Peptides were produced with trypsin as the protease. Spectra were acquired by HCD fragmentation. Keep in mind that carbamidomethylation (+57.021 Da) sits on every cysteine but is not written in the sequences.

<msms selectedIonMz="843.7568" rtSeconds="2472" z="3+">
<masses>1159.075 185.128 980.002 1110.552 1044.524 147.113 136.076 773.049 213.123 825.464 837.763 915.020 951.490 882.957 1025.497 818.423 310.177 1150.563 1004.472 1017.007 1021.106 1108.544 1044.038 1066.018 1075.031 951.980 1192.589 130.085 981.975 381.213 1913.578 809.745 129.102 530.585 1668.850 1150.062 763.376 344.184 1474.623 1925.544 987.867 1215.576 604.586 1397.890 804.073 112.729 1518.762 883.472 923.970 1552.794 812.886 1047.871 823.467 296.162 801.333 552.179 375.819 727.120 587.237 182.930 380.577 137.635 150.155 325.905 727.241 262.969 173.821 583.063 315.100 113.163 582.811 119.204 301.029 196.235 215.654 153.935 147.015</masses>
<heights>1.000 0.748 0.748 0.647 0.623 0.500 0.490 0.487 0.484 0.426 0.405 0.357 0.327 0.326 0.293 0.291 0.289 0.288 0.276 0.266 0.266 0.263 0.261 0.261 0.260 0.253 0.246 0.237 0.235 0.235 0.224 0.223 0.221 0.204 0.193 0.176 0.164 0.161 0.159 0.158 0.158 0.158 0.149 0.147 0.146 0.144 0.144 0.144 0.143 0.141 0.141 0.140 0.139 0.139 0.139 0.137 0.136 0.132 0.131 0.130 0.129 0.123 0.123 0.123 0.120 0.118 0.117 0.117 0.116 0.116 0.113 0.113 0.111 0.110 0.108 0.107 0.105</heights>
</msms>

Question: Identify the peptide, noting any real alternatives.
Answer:
* [Acetyl]-AVTEQGHELSNEERNLLSVAYK (prob. 99%)

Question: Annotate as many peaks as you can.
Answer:
147.113,y1
310.177,y2
381.213,y3
882.957,y15++
951.490,y16++
980.002,y17++
1044.038,y18++
1108.544,y19++
1159.075,y20++
773.049,y20+++
213.123,b2
981.975,b17++
1025.497,b18++
1075.031,b19++
1110.552,b20++
129.102,y1-H2O
130.085,y1-NH3
1150.062,y20-H2O++
1150.563,y20-NH3++
296.162,b3-H2O
1066.018,b19-H2O++
185.128,a2
837.763,precursor-H2O+++
136.076,immonium Y